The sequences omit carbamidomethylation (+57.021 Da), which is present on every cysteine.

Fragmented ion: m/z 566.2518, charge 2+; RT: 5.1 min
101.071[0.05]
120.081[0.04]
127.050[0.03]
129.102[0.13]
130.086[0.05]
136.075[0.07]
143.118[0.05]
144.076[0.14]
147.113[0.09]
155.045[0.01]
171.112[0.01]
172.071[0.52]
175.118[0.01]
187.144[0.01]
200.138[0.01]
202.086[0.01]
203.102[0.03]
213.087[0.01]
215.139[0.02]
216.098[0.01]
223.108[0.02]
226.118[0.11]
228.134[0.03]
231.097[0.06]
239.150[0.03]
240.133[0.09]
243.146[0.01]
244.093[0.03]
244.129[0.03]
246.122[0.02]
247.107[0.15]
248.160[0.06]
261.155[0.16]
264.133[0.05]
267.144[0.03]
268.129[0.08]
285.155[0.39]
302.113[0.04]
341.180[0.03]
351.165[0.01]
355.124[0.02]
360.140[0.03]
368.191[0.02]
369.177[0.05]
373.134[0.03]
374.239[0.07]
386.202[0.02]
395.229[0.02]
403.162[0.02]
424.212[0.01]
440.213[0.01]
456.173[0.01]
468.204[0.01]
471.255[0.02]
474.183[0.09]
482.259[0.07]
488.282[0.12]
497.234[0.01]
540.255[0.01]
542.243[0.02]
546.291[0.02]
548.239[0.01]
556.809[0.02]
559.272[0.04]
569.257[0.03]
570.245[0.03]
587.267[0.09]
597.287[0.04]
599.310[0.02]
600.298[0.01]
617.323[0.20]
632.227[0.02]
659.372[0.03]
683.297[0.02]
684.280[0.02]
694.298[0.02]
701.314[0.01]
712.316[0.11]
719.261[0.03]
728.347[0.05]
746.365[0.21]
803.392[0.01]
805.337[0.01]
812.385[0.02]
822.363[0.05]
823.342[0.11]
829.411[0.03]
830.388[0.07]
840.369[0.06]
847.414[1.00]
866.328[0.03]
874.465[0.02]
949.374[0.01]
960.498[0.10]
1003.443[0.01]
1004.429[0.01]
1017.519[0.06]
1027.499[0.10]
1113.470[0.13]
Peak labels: 147.113 y1, 248.160 y2, 395.229 y3, 482.259 y4, 597.287 y5, 712.316 y6, 840.369 y7, 1003.443 y8, 129.102 y1-18, 130.086 y1-17, 694.298 y6-18, 822.363 y7-18, 823.342 y7-17, 403.162 b3-17, 632.227 b5-18, 719.261 b6-18, 866.328 b7-18, 101.071 a1, 264.133 a2, 120.081 immonium F, 136.075 immonium Y
Possible sequences:
1. QYQDDSFTK, probability 0.99
Monoisotopic mass: 1130.4880 Da
Precursor error: +0.9 ppm
Cleavages seen: 8 of 8
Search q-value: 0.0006
Stretches of unproven order: none

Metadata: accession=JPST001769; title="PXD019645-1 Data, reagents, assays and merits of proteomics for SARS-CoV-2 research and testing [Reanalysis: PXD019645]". Proteolysis: trypsin. Source instrument: Orbitrap Fusion Lumos.